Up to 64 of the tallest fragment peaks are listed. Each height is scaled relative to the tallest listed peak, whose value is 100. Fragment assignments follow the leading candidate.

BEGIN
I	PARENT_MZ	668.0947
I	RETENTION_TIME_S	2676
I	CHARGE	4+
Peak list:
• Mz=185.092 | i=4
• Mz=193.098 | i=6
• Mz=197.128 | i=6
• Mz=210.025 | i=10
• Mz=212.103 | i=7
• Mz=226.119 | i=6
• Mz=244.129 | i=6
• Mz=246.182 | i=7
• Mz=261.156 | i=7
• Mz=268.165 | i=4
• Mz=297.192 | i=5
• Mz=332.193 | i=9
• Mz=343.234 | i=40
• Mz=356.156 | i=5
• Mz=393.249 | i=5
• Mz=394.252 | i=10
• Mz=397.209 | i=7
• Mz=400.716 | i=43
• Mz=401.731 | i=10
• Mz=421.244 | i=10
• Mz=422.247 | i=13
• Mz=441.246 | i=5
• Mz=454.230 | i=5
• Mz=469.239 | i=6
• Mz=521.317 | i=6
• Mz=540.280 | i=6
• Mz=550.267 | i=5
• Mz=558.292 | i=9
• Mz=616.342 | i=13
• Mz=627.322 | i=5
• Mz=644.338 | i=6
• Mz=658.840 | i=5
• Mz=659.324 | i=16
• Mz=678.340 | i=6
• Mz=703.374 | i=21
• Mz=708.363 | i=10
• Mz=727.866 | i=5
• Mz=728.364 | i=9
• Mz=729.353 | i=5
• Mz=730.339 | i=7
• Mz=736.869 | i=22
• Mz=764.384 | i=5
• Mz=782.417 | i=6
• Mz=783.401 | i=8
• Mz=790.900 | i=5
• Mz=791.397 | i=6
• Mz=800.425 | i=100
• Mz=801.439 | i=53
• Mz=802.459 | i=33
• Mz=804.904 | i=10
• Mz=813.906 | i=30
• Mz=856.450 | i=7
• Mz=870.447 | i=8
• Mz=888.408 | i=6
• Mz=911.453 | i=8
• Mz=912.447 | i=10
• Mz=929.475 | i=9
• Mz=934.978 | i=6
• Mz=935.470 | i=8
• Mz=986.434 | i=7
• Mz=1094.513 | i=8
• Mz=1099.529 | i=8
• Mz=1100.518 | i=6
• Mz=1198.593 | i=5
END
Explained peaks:
y2: 261.156
y3: 332.193
y6: 616.342
y7: 703.374
y8: 800.425
y8++: 400.716
y9: 929.475
y13++: 627.322
b5: 558.292
b7: 730.339
b9: 888.408
b13++: 644.338
b14++: 708.363
b15++: 736.869
b17++: 813.906
b18++: 870.447
b19++: 934.978
y2-NH3: 244.129
y8-H2O: 782.417
y8-NH3: 783.401
y9-H2O: 911.453
y9-NH3: 912.447
b5-H2O: 540.280
b12-H2O: 1198.593
b15-H2O++: 727.866
b15-NH3++: 728.364
b17-H2O++: 804.904
PS internal: 185.092
GPG internal: 212.103
PGL internal: 268.165
PSGN internal: 356.156
PGLE internal: 397.209
PSGNI internal: 469.239
What it could be:
#1 VDKSQGDASKVTAQGPGLEPSGNIANK at M+1 (prob. 90%)
Modified residues: none
Share of listed intensity explained: 56%
Protein match: Filamin-A (FLNA, P21333)
Location: 374-400

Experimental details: Species of origin: Homo sapiens. Sample details: material: lung tissue; clinical group: adjacent non-malignant lung tissue; method: nanoLC-MS/MS, Q Exactive Plus, data-dependent, label-free. The fragments were produced by HCD.